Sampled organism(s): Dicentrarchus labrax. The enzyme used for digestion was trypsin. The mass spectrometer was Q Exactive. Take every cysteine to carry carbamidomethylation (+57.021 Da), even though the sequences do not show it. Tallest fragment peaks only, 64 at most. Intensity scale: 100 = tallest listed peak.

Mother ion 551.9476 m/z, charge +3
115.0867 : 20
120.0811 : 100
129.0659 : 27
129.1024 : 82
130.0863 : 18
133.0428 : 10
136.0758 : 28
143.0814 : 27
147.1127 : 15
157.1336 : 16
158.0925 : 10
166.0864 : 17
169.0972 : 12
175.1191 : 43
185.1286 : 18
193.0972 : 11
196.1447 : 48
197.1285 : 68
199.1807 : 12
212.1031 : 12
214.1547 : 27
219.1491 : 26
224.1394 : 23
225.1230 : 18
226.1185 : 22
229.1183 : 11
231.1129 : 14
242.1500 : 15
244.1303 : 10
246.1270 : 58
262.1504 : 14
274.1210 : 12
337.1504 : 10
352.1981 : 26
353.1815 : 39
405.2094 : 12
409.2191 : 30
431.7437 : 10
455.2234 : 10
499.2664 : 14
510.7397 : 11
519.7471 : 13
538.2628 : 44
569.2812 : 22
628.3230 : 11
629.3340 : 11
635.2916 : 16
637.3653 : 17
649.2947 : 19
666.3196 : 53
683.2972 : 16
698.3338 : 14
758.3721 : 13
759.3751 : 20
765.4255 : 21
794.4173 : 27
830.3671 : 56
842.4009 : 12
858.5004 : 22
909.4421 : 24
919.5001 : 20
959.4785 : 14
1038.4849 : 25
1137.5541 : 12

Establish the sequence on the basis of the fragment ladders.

The precursor, m/z 551.9476 with charge state 3+, has neutral mass 1652.821 Da.

For the y series, read from the C-terminus and start from water plus a proton (19.018):
y1 175.1191: +156.1013 = R
y2 262.1504: +87.0313 = S
y3 409.2191: +147.0687 = F
y4 538.2628: +129.0437 = E
y5 666.3196: +128.0568 = Q
y6 794.4173: +128.0977 = K
y7 909.4421: +115.0248 = D
y8 1038.4849: +129.0428 = E
y9 1137.5541: +99.0692 = V
Last y ion to whole peptide (MH+): 516.27 = an open gap

These singly charged ions give only part of the sequence: <516.27>VEDKQEFSR.

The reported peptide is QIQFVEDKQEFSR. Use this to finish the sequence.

516.27 = QIQF (calculated 516.270)
The whole peptide comes to 1652.816 Da, against 1652.821 measured.

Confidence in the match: confident, 99%
Explained peaks: 175.1191 y1 | 262.1504 y2 | 409.2191 y3 | 538.2628 y4 | 666.3196 y5 | 794.4173 y6 | 909.4421 y7 | 455.2234 y7^2+ | 1038.4849 y8 | 519.7471 y8^2+ | 1137.5541 y9 | 569.2812 y9^2+ | 242.1500 b2 | 158.0925 y1-NH3 | 649.2947 y5-NH3 | 510.7397 y8-H2O^2+ | 698.3338 y11-NH3^2+ | 224.1394 b2-H2O | 225.1230 b2-NH3 | 352.1981 b3-H2O | 353.1815 b3-NH3 | 499.2664 b4-H2O | 842.4009 b7-H2O | 214.1547 a2 | 229.1183 internal VE | 244.1303 internal DK | 120.0811 imm. F